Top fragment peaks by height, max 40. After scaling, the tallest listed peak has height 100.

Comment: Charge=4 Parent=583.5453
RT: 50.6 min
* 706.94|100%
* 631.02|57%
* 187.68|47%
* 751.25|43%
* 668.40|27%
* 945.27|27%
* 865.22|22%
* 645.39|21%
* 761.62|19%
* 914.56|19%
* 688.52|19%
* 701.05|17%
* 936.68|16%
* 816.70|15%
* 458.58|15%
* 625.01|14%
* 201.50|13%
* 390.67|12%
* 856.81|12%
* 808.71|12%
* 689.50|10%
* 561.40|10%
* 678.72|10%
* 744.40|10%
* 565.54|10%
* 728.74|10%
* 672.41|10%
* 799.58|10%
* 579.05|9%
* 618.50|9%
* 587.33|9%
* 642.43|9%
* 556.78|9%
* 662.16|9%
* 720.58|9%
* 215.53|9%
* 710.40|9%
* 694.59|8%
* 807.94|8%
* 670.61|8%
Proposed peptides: {"TIDLC[Carbamidomethyl]NNPMTKEPKLQAAMR": "90%"}
PTMs: carbamidomethylation on C5; Calculated monoisotopic mass: 2330.1545 Da; Bond coverage: 5 of 19; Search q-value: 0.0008; Stretches of unproven order: T1-L4, P8-E12, P13-R20
Fragment annotation: p-H2O++++ (579.05), y6-NH3+ (672.41), y13++ (751.25), y14++ (807.94), y15++ (865.22), y8+ (914.56), y16++ (945.27)

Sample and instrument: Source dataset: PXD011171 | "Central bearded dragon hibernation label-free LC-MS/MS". Sample from Pogona vitticeps. enzyme=trypsin. The instrument in this experiment was Orbitrap Fusion Lumos. Low-resolution MS/MS; allow 0.5 m/z on fragment masses.